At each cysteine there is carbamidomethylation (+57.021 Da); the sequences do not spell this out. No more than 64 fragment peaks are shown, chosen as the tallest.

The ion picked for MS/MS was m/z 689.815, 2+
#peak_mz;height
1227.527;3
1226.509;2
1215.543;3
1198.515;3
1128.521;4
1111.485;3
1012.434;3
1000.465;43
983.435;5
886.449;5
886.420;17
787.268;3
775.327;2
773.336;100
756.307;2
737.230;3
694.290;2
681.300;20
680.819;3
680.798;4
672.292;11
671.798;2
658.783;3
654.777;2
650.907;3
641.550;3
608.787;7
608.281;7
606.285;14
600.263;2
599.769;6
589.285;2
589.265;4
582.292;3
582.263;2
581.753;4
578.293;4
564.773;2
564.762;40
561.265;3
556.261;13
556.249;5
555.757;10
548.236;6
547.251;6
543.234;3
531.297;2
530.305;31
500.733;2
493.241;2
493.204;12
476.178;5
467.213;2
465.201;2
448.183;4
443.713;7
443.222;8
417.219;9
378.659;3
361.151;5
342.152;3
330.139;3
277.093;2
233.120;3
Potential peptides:
#1 YSQNIY(ph)IQNR (very strong)
Modifications: phosphorylation on Y6; Calculated monoisotopic mass: 1377.6078 Da; Backbone bonds with an ion: 7 of 9; Protein: Plakophilin-2 (PKP2, Q99959); Protein positions: 626-635; Measured neutral mass: 1377.615 Da
Annotation: int SQN = 330.139, b3-H2O = 361.151, y5-NH3++ = 378.659, y3 = 417.219, int SQNI = 443.222, y6++ = 443.713, b4-NH3 = 476.178, b4 = 493.204, y7++ = 500.733, y4 = 530.305, y8-NH3++ = 556.249, y8++ = 564.762, a5 = 578.293, b5-NH3 = 589.265, y9-NH3++ = 599.769, b5 = 606.285, y9++ = 608.281, y9++ isotope = 608.787, p-H2O++ = 680.798, p-NH3++ = 681.300, y5-NH3 = 756.307, y5 = 773.336, y6 = 886.420, y7-NH3 = 983.435, y7 = 1000.465, y8-NH3 = 1111.485, y8 = 1128.521, y9-NH3 = 1198.515, y9 = 1215.543

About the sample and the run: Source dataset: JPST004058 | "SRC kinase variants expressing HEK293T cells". Species sampled: Homo sapiens. Sample conditions: strain: HEK293T; material: cell lysate; extract: TiO2 phosphopeptide enrichment. Protease used: trypsin.